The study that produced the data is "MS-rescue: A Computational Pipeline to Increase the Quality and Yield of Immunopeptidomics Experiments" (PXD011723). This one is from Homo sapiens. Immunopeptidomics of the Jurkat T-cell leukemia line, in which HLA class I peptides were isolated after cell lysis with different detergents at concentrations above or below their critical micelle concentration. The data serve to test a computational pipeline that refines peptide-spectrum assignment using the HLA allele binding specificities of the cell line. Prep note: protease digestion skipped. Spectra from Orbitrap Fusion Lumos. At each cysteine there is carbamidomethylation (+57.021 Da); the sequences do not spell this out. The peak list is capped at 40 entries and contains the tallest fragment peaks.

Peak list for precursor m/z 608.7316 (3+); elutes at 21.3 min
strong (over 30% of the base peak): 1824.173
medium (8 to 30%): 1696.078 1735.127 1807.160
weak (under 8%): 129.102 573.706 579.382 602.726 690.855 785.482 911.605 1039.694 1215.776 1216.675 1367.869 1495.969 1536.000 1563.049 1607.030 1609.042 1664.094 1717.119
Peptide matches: {"KSIKKTPKKVKKPATAA": 0.99}
Modifications: none | Matched intensity: 80% | Cleavages seen: 9 of 16 | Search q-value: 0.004
Peaks accounted for: 602.73 parent-H2O 3+, 785.48 y8, 911.61 b8, 1039.69 b9, 1367.87 y13, 1495.97 y14, 1563.05 b14, 1609.04 y15, 1664.09 b15, 1696.08 y16, 1717.12 b16-H2O, 1735.13 b16, 1824.17 parent